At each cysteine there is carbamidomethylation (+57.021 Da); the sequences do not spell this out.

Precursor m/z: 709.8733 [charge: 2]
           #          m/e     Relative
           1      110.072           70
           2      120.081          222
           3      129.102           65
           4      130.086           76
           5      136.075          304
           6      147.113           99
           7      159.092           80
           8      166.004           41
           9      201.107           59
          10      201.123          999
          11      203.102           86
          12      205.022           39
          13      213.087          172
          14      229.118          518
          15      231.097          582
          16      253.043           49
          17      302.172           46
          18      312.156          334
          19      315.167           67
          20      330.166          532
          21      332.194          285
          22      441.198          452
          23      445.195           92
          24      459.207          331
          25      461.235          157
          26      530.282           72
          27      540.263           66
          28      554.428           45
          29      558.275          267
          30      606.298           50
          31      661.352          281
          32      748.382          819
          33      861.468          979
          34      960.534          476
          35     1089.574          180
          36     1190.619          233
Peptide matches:
1) DITEVISSLENAK - 99%
PTMs: none | Formula: C60H103N15O24 | Calculated mass: 1417.7300 Da | Precursor mass error: +1.4 ppm | Cleavages seen: 9 of 12 | Taxon: Macaca mulatta | Order taken from the database: D1-I2, S8-L9, N11-A12
Interpreted peaks: y1 at 147.11 | y3 at 332.19 | y4 at 461.24 | y6 at 661.35 | y7 at 748.38 | y8 at 861.47 | y9 at 960.53 | y10 at 1089.57 | y11 at 1190.62 | b2 at 229.12 | b3 at 330.17 | b4 at 459.21 | b5 at 558.28 | y1-H2O at 129.10 | y1-NH3 at 130.09 | y3-NH3 at 315.17 | b3-H2O at 312.16 | b4-H2O at 441.20 | b5-H2O at 540.26 | a2 at 201.12 | a3 at 302.17 | a5 at 530.28 | int. TE-CO at 203.10 | int. TE-H2O at 213.09 | int. TE at 231.10

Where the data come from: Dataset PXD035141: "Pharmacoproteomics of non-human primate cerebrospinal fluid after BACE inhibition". Sample organism: Macaca mulatta. Experimental condition: material: cerebrospinal fluid. enzyme=trypsin. The instrument was Q Exactive, and the fragmentation method was HCD.